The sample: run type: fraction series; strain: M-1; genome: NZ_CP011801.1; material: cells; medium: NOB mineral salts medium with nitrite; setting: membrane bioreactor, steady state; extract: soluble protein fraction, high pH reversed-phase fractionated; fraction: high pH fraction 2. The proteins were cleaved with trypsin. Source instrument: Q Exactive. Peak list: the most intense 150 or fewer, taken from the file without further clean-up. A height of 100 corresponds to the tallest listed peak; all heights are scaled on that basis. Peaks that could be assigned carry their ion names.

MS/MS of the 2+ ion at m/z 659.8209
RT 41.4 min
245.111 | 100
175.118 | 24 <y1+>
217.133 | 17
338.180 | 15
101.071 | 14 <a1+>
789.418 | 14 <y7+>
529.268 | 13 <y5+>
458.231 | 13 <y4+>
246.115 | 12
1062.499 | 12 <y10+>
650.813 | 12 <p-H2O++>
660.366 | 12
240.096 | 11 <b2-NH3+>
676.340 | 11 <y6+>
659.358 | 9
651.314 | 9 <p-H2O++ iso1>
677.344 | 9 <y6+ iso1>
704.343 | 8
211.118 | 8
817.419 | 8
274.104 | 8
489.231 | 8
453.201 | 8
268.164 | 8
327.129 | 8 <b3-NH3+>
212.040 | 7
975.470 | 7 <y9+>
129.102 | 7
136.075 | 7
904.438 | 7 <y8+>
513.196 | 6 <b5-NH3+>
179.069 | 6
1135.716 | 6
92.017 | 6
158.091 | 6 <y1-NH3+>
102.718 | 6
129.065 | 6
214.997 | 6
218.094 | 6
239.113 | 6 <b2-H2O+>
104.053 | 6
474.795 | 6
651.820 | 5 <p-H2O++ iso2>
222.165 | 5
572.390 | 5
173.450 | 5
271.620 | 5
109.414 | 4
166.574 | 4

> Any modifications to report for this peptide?
No.

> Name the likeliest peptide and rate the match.
QQSADLFAGPER [99%]

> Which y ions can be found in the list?
y1, y4, y5, y6, y7, y8, y9 and y10.

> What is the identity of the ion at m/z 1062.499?
m/z 1062.499: y10+, the last 10 residues (SADLFAGPER), charge 1+.

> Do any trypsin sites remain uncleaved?
No missed sites.